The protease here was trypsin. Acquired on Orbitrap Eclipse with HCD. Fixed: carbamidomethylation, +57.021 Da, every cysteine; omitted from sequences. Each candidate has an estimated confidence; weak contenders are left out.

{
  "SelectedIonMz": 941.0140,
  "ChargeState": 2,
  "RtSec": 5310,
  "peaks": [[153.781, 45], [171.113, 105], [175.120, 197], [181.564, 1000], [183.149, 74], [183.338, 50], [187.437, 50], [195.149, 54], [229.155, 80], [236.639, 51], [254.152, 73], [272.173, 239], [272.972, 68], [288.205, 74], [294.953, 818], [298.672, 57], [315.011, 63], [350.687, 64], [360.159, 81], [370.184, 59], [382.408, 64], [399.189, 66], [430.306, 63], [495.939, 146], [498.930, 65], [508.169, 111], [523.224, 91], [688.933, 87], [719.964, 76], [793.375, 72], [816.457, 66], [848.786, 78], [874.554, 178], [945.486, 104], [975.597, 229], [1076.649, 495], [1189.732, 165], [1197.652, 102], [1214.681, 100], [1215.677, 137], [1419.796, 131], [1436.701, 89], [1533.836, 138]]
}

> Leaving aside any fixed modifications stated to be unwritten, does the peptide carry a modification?
Yes. Present: acetylation on K13.

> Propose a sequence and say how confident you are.
LAYNDDITTGVFK(ac)ILR 99%

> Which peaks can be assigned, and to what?
175.120 (y1); 288.205 (y2); 508.169 (int YNDD); 874.554 (y7); 975.597 (y8); 1076.649 (y9); 1189.732 (y10); 1419.796 (y12); 1533.836 (y13)